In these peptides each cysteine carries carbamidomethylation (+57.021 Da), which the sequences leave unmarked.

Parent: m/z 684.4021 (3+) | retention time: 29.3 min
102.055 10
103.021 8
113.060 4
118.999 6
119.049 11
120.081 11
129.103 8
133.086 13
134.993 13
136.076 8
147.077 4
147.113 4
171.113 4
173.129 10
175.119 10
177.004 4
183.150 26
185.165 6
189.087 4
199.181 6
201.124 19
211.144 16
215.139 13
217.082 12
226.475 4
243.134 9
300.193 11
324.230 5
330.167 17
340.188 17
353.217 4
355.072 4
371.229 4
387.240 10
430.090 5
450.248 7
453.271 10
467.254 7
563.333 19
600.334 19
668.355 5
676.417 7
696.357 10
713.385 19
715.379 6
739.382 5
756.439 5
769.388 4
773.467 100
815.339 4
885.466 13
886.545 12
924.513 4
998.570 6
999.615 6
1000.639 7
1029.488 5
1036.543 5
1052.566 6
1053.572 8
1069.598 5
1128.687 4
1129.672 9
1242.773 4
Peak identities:
175.119,y1 +R
450.248,y3 +FQ
563.333,y4 +I
676.417,y5 +I
773.467,y6 +P
387.240,y6++
886.545,y7 +L
1128.687,y9 +EI
217.082,b2 +TD
330.167,b3 +L
713.385,b7
1052.566,b10 +PIE
756.439,y6-NH3
696.357,b7-NH3
189.087,a2
183.150,int(LP-CO)
211.144,int(LP)
215.139,int(IE-CO)
243.134,int(IE)
324.230,int(LPI)
340.188,int(PIE)
453.271,int(LPIE)
102.055,Imm-E
120.081,Imm-F
Sequence: TDLVGNLPIEILPIIFQR
Match confidence: 0.99
PTMs: none
Formula: C96H159N23O26
Explained intensity: 56%
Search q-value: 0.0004
From protein: Protein DIA2 (DIA2, Q08496)
Species: Saccharomyces cerevisiae
Precursor neutral mass: 2050.184 Da

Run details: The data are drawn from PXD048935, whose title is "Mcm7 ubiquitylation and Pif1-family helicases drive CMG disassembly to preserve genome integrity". The specimen is from Saccharomyces cerevisiae. The sample: strain: W303 background; material: cell extract immunoprecipitate; time: mid S-phase; extract: IgG immunoprecipitation, gel lane cut into 40 slices. Digestion: trypsin. Instrument used: Orbitrap Exploris 480.